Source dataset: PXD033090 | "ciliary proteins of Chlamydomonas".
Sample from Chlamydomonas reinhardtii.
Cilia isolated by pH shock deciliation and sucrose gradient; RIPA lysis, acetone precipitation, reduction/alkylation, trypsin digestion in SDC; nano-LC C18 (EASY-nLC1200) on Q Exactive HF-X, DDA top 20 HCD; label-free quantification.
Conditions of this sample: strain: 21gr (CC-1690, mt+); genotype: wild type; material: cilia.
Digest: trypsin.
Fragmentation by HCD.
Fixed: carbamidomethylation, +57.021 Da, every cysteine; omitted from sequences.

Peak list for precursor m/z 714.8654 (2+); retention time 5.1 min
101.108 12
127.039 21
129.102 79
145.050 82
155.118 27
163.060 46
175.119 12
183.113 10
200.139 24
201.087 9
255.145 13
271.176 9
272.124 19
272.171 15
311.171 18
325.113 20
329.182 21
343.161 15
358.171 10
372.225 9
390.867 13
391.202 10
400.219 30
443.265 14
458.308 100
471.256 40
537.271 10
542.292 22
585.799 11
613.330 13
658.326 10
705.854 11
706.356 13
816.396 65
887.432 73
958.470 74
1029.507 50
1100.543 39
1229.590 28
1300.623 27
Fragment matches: 101.108 a1, 175.119 y1, 183.113 b2-NH3, 200.139 b2, 201.087 int(AE), 255.145 y2-NH3, 272.124 int(AEA), 272.171 y2, 311.171 b3-H2O, 329.182 b3, 343.161 int(AEAA), 372.225 a4, 400.219 b4, 471.256 b5, 542.292 b6, 613.330 b7, 658.326 y7, 705.854 precursor-H2O 2+, 706.356 precursor-NH3 2+, 816.396 y9, 887.432 y10, 958.470 y11, 1029.507 y12, 1100.543 y13, 1229.590 y14, 1300.623 y15
Best hit: KAEAAAATGGGNSAPR
Estimated probability: 99%
Mods: none | Elemental formula: C57H97N21O22 | Share of listed intensity explained: 60% | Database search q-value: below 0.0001 | From protein: Kinesin motor domain-containing protein (CHLRE_12g546100v5, A0A2K3D6I6) | Protein's organism: Chlamydomonas reinhardtii | Neutral mass: 1427.716 Da | Order not fixed by the main ion series: T8-G9, G10-A14